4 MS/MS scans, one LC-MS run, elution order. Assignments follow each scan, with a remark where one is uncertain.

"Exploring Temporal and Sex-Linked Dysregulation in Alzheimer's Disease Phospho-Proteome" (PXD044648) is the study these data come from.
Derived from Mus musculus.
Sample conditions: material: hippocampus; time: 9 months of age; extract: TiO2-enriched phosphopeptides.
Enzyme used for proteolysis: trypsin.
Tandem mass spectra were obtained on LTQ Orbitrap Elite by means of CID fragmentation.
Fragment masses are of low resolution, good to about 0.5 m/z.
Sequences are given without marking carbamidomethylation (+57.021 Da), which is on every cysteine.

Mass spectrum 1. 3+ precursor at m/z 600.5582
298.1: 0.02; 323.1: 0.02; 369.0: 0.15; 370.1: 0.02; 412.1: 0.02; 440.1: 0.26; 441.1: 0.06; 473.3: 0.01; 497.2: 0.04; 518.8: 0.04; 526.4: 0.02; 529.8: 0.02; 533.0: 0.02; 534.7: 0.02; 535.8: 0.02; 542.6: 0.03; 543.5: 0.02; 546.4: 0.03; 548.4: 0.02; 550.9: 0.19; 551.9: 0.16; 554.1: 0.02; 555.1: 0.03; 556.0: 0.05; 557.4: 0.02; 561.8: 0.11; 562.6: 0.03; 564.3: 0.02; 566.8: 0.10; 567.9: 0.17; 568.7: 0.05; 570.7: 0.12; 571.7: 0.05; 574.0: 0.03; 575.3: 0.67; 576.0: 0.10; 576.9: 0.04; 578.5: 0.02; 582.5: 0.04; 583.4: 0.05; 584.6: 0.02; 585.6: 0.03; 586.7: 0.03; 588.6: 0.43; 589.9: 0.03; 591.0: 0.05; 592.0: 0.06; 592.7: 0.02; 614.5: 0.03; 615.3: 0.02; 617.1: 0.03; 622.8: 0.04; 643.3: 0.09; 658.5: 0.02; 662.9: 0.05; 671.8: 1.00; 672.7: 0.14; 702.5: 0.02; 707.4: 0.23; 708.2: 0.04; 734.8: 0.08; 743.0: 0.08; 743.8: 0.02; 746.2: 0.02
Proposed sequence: EGEAAGGDHETESTS[+79.9663]DK
Est. probability: 0.50
Not ruled out: EGEAAGGDHETES[+79.9663]TSDK, probability 0.25; EGEAAGGDHETEST[+79.9663]SDK, probability 0.20
The site of the modification is ambiguous.
Interpreted peaks for the first candidate:
298.1: 0.02 "unknown"; 323.1: 0.02 "unknown"; 369.0: 0.15 "b4-H2O"; 370.1: 0.02 "b4-H2O isotope"; 412.1: 0.02 "unknown"; 440.1: 0.26 "b5-H2O or y8-H3PO4 2+"; 441.1: 0.06 "unknown"; 473.3: 0.01 "unknown"; 497.2: 0.04 "unknown"; 518.8: 0.04 "unknown"; 526.4: 0.02 "unknown"; 529.8: 0.02 "unknown"; 533.0: 0.02 "unknown"; 534.7: 0.02 "unknown"; 535.8: 0.02 "unknown"; 542.6: 0.03 "unknown"; 543.5: 0.02 "unknown"; 546.4: 0.03 "unknown"; 548.4: 0.02 "unknown"; 550.9: 0.19 "unknown"; 551.9: 0.16 "unknown"; 554.1: 0.02 "unknown"; 555.1: 0.03 "unknown"; 556.0: 0.05 "unknown"; 557.4: 0.02 "unknown"; 561.8: 0.11 "unknown"; 562.6: 0.03 "unknown"; 564.3: 0.02 "unknown"; 566.8: 0.10 "unknown"; 567.9: 0.17 "p-H3PO4 3+"; 568.7: 0.05 "unknown"; 570.7: 0.12 "unknown"; 571.7: 0.05 "unknown"; 574.0: 0.03 "unknown"; 575.3: 0.67 "unknown"; 576.0: 0.10 "unknown"; 576.9: 0.04 "unknown"; 578.5: 0.02 "unknown"; 582.5: 0.04 "unknown"; 583.4: 0.05 "unknown"; 584.6: 0.02 "unknown"; 585.6: 0.03 "unknown"; 586.7: 0.03 "unknown"; 588.6: 0.43 "unknown"; 589.9: 0.03 "unknown"; 591.0: 0.05 "unknown"; 592.0: 0.06 "unknown"; 592.7: 0.02 "unknown"; 614.5: 0.03 "unknown"; 615.3: 0.02 "unknown"; 617.1: 0.03 "y5"; 622.8: 0.04 "unknown"; 643.3: 0.09 "y11 2+"; 658.5: 0.02 "unknown"; 662.9: 0.05 "unknown"; 671.8: 1.00 "y12 2+"; 672.7: 0.14 "unknown"; 702.5: 0.02 "unknown"; 707.4: 0.23 "y13 2+"; 708.2: 0.04 "unknown"; 734.8: 0.08 "unknown"; 743.0: 0.08 "y14 2+"; 743.8: 0.02 "unknown"; 746.2: 0.02 "y6"

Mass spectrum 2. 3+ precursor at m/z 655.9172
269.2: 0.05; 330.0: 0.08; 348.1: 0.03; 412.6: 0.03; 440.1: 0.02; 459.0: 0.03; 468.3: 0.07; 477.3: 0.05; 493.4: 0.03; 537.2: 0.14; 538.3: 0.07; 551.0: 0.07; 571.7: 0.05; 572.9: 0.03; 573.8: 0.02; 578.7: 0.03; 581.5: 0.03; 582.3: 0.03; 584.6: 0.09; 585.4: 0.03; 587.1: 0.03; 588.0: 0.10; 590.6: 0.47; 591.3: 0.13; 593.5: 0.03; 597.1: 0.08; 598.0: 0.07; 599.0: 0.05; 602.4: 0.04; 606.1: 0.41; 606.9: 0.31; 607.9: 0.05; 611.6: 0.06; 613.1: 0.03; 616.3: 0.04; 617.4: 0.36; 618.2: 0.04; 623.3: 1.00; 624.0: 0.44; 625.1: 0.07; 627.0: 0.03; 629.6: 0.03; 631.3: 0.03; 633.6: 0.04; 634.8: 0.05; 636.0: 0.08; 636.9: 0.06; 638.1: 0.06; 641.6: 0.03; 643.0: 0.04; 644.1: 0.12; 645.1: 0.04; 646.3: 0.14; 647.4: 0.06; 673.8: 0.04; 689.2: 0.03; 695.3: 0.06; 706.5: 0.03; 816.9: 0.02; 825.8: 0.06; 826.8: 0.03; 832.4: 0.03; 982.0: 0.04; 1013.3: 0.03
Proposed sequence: VS[+79.9663]EHSS[+79.9663]PEEEASPHQR
Est. probability: 0.55
Not ruled out: VSEHS[+79.9663]S[+79.9663]PEEEASPHQR, probability 0.35; VS[+79.9663]EHS[+79.9663]SPEEEASPHQR, probability 0.05
The site of the modification is ambiguous.
Interpreted peaks for the first candidate:
269.2: 0.05 "unknown"; 330.0: 0.08 "unknown"; 348.1: 0.03 "unknown"; 412.6: 0.03 "unknown"; 440.1: 0.02 "y3"; 459.0: 0.03 "unknown"; 468.3: 0.07 "unknown"; 477.3: 0.05 "unknown"; 493.4: 0.03 "unknown"; 537.2: 0.14 "y4"; 538.3: 0.07 "unknown"; 551.0: 0.07 "unknown"; 571.7: 0.05 "unknown"; 572.9: 0.03 "unknown"; 573.8: 0.02 "unknown"; 578.7: 0.03 "unknown"; 581.5: 0.03 "unknown"; 582.3: 0.03 "unknown"; 584.6: 0.09 "unknown"; 585.4: 0.03 "unknown"; 587.1: 0.03 "b10-H3PO4 2+"; 588.0: 0.10 "unknown"; 590.6: 0.47 "y10 2+"; 591.3: 0.13 "unknown"; 593.5: 0.03 "unknown"; 597.1: 0.08 "unknown"; 598.0: 0.07 "unknown"; 599.0: 0.05 "unknown"; 602.4: 0.04 "unknown"; 606.1: 0.41 "unknown"; 606.9: 0.31 "unknown"; 607.9: 0.05 "unknown"; 611.6: 0.06 "unknown"; 613.1: 0.03 "unknown"; 616.3: 0.04 "unknown"; 617.4: 0.36 "unknown"; 618.2: 0.04 "unknown"; 623.3: 1.00 "p-H3PO4 3+"; 624.0: 0.44 "y5"; 625.1: 0.07 "y5 isotope"; 627.0: 0.03 "unknown"; 629.6: 0.03 "unknown"; 631.3: 0.03 "unknown"; 633.6: 0.04 "unknown"; 634.8: 0.05 "unknown"; 636.0: 0.08 "b10 2+"; 636.9: 0.06 "unknown"; 638.1: 0.06 "unknown"; 641.6: 0.03 "unknown"; 643.0: 0.04 "unknown"; 644.1: 0.12 "unknown"; 645.1: 0.04 "unknown"; 646.3: 0.14 "unknown"; 647.4: 0.06 "unknown"; 673.8: 0.04 "y11 2+"; 689.2: 0.03 "b6-H3PO4"; 695.3: 0.06 "y6"; 706.5: 0.03 "unknown"; 816.9: 0.02 "unknown"; 825.8: 0.06 "unknown"; 826.8: 0.03 "unknown"; 832.4: 0.03 "unknown"; 982.0: 0.04 "unknown"; 1013.3: 0.03 "b8"

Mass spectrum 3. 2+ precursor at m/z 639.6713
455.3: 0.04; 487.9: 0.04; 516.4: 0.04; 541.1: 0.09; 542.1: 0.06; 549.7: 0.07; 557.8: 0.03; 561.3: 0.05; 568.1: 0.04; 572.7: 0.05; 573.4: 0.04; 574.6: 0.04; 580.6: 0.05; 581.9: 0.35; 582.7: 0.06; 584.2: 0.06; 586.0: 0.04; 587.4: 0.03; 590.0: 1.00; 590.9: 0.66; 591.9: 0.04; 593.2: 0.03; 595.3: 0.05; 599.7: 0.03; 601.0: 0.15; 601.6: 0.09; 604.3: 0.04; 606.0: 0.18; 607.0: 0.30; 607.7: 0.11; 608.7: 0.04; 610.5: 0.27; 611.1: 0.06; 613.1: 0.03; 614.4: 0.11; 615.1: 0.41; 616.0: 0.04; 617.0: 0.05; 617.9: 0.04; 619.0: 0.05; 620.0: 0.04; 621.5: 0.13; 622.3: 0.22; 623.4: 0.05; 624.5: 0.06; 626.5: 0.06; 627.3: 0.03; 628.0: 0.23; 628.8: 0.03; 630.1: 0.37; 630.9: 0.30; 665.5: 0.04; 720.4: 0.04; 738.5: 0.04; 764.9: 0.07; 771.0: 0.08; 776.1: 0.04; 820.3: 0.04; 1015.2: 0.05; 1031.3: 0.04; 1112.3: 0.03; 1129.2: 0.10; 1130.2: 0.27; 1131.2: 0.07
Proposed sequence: EEDES[+79.9663]DDDNM
Est. probability: 0.90
Not ruled out: none close
Interpreted peaks:
455.3: 0.04 "unknown"; 487.9: 0.04 "unknown"; 516.4: 0.04 "unknown"; 541.1: 0.09 "unknown"; 542.1: 0.06 "unknown"; 549.7: 0.07 "unknown"; 557.8: 0.03 "unknown"; 561.3: 0.05 "unknown"; 568.1: 0.04 "unknown"; 572.7: 0.05 "unknown"; 573.4: 0.04 "unknown"; 574.6: 0.04 "unknown"; 580.6: 0.05 "unknown"; 581.9: 0.35 "unknown"; 582.7: 0.06 "unknown"; 584.2: 0.06 "unknown"; 586.0: 0.04 "unknown"; 587.4: 0.03 "unknown"; 590.0: 1.00 "unknown"; 590.9: 0.66 "unknown"; 591.9: 0.04 "unknown"; 593.2: 0.03 "unknown"; 595.3: 0.05 "unknown"; 599.7: 0.03 "unknown"; 601.0: 0.15 "unknown"; 601.6: 0.09 "unknown"; 604.3: 0.04 "unknown"; 606.0: 0.18 "unknown"; 607.0: 0.30 "unknown"; 607.7: 0.11 "unknown"; 608.7: 0.04 "unknown"; 610.5: 0.27 "unknown"; 611.1: 0.06 "unknown"; 613.1: 0.03 "unknown"; 614.4: 0.11 "unknown"; 615.1: 0.41 "unknown"; 616.0: 0.04 "unknown"; 617.0: 0.05 "unknown"; 617.9: 0.04 "unknown"; 619.0: 0.05 "unknown"; 620.0: 0.04 "unknown"; 621.5: 0.13 "unknown"; 622.3: 0.22 "unknown"; 623.4: 0.05 "unknown"; 624.5: 0.06 "unknown"; 626.5: 0.06 "unknown"; 627.3: 0.03 "unknown"; 628.0: 0.23 "unknown"; 628.8: 0.03 "unknown"; 630.1: 0.37 "unknown"; 630.9: 0.30 "unknown"; 665.5: 0.04 "unknown"; 720.4: 0.04 "unknown"; 738.5: 0.04 "unknown"; 764.9: 0.07 "unknown"; 771.0: 0.08 "unknown"; 776.1: 0.04 "unknown"; 820.3: 0.04 "unknown"; 1015.2: 0.05 "b8"; 1031.3: 0.04 "b9-H3PO4"; 1112.3: 0.03 "b9-NH3"; 1129.2: 0.10 "b9"; 1130.2: 0.27 "unknown"; 1131.2: 0.07 "unknown"

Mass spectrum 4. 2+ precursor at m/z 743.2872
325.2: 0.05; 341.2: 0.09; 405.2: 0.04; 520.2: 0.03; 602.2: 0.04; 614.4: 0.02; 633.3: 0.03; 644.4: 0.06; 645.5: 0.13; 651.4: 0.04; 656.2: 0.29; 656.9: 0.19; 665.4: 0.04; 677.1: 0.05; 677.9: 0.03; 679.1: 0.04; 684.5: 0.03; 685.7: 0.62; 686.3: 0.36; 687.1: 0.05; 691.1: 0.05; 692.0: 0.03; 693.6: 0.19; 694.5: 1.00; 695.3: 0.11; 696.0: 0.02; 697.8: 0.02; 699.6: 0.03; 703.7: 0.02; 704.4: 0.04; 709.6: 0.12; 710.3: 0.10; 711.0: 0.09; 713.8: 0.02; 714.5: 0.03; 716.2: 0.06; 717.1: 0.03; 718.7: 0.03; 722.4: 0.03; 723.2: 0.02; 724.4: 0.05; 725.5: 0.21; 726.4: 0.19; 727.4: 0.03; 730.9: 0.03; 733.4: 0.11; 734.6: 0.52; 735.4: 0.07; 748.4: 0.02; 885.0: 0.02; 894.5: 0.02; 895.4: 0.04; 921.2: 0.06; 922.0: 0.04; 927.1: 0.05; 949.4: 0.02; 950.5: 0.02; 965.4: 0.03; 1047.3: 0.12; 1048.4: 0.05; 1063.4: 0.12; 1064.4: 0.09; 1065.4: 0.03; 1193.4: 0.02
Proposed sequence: SPGT[+79.9663]PAGEGSGS[+79.9663]PPK
Est. probability: 0.50
Not ruled out: S[+79.9663]PGTPAGEGSGS[+79.9663]PPK, probability 0.45
The site of the modification is ambiguous.
Interpreted peaks for the first candidate:
325.2: 0.05 "b4-H3PO4"; 341.2: 0.09 "y3"; 405.2: 0.04 "b4-H2O"; 520.2: 0.03 "b5"; 602.2: 0.04 "unknown"; 614.4: 0.02 "unknown"; 633.3: 0.03 "unknown"; 644.4: 0.06 "unknown"; 645.5: 0.13 "unknown"; 651.4: 0.04 "unknown"; 656.2: 0.29 "unknown"; 656.9: 0.19 "unknown"; 665.4: 0.04 "unknown"; 677.1: 0.05 "unknown"; 677.9: 0.03 "unknown"; 679.1: 0.04 "unknown"; 684.5: 0.03 "unknown"; 685.7: 0.62 "unknown"; 686.3: 0.36 "unknown"; 687.1: 0.05 "unknown"; 691.1: 0.05 "unknown"; 692.0: 0.03 "unknown"; 693.6: 0.19 "unknown"; 694.5: 1.00 "p-H3PO4 2+"; 695.3: 0.11 "unknown"; 696.0: 0.02 "unknown"; 697.8: 0.02 "unknown"; 699.6: 0.03 "unknown"; 703.7: 0.02 "unknown"; 704.4: 0.04 "unknown"; 709.6: 0.12 "y7"; 710.3: 0.10 "unknown"; 711.0: 0.09 "unknown"; 713.8: 0.02 "unknown"; 714.5: 0.03 "unknown"; 716.2: 0.06 "unknown"; 717.1: 0.03 "unknown"; 718.7: 0.03 "unknown"; 722.4: 0.03 "unknown"; 723.2: 0.02 "unknown"; 724.4: 0.05 "unknown"; 725.5: 0.21 "unknown"; 726.4: 0.19 "unknown"; 727.4: 0.03 "unknown"; 730.9: 0.03 "unknown"; 733.4: 0.11 "unknown"; 734.6: 0.52 "p-H2O 2+"; 735.4: 0.07 "unknown"; 748.4: 0.02 "unknown"; 885.0: 0.02 "unknown"; 894.5: 0.02 "unknown"; 895.4: 0.04 "y9"; 921.2: 0.06 "b10"; 922.0: 0.04 "unknown"; 927.1: 0.05 "unknown"; 949.4: 0.02 "y10-NH3"; 950.5: 0.02 "unknown"; 965.4: 0.03 "y11-H3PO4"; 1047.3: 0.12 "b12-H3PO4"; 1048.4: 0.05 "b12-H3PO4 isotope"; 1063.4: 0.12 "y11"; 1064.4: 0.09 "y11 isotope"; 1065.4: 0.03 "unknown"; 1193.4: 0.02 "unknown"